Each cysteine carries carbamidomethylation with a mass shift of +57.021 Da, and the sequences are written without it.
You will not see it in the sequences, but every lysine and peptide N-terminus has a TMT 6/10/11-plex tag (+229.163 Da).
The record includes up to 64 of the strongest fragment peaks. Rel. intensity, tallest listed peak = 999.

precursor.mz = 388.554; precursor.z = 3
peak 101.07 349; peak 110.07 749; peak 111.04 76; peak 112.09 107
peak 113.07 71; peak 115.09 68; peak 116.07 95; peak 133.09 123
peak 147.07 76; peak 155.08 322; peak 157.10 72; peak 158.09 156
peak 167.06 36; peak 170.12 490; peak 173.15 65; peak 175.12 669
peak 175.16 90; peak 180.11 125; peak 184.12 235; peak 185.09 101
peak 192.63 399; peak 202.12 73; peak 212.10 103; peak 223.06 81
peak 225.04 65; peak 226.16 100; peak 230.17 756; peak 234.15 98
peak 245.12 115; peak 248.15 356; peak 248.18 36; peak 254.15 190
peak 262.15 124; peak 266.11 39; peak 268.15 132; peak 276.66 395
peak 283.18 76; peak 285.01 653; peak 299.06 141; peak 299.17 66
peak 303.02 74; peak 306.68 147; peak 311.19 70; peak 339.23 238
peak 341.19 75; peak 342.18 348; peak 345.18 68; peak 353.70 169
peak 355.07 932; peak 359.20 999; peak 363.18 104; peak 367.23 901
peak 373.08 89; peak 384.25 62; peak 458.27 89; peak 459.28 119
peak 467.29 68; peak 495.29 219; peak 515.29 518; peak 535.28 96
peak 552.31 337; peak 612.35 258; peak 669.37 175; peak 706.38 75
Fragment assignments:
- 101.07: imm Q
- 110.07: imm H
- 112.09: imm R-NH3
- 155.08: internal GP
- 157.10: internal GV
- 158.09: y1-NH3
- 175.12: y1
- 180.11: y3^2
- 184.12: b1^2
- 185.09: internal PS
- 212.10: internal GPG
- 230.17: whole tag
- 245.12: y2-NH3
- 248.15: b2^2
- 254.15: internal PGV
- 262.15: y2
- 268.15: b3-NH3^2
- 276.66: b3^2
- 306.68: y6^2
- 339.23: a1
- 341.19: y3-H2O
- 342.18: y3-NH3
- 345.18: b5-NH3^2
- 353.70: b5^2
- 359.20: y3
- 367.23: b1
- 458.27: y4
- 467.29: a2
- 495.29: b2
- 515.29: y5
- 535.28: b3-NH3
- 552.31: b3
- 612.35: y6
- 669.37: y7
First choice: HQGPGVPSR
P(correct): 0.99
PTMs: only the fixed ones
Formula: C47[13C]4H83N16[15N]O14
Intensity explained: 68%
Order not fixed by the main ion series: none

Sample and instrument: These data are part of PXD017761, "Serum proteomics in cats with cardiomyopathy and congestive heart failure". The biological source of the sample is Felis catus. Sample details: material: serum. Digestion of the proteins employed trypsin. Instrument used: Q Exactive.